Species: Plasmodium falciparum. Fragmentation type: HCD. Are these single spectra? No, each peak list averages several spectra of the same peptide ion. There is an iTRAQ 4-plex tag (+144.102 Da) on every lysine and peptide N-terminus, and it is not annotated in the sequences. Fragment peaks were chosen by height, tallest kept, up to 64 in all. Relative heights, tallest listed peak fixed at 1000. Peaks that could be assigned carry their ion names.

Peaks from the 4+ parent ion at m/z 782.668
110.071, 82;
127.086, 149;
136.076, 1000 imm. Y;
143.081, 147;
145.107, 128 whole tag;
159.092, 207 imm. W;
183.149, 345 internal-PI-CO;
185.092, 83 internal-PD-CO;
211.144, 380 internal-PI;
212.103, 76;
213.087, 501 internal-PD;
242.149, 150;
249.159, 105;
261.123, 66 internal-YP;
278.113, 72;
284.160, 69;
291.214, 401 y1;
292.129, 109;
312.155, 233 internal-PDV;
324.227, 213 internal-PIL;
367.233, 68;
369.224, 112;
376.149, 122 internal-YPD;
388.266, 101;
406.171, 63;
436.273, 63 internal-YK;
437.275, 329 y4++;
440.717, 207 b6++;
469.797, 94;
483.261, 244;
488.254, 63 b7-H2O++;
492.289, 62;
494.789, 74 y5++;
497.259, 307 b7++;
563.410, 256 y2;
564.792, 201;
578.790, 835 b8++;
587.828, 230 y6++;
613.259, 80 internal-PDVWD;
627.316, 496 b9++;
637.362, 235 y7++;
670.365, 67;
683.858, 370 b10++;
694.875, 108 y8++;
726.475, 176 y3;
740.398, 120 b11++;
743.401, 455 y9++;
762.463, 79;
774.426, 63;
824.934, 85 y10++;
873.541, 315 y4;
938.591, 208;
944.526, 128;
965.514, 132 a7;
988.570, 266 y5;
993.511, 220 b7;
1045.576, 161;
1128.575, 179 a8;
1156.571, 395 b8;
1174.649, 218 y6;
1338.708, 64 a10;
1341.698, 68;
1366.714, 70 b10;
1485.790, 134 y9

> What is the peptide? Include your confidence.
ESDRFTLYPILYPDVWDFYKK
Reliability: almost certain

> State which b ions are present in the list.
b6, b7, b8, b9, b10 and b11.

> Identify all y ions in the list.
y1, y2, y3, y4, y5, y6, y7, y8, y9 and y10.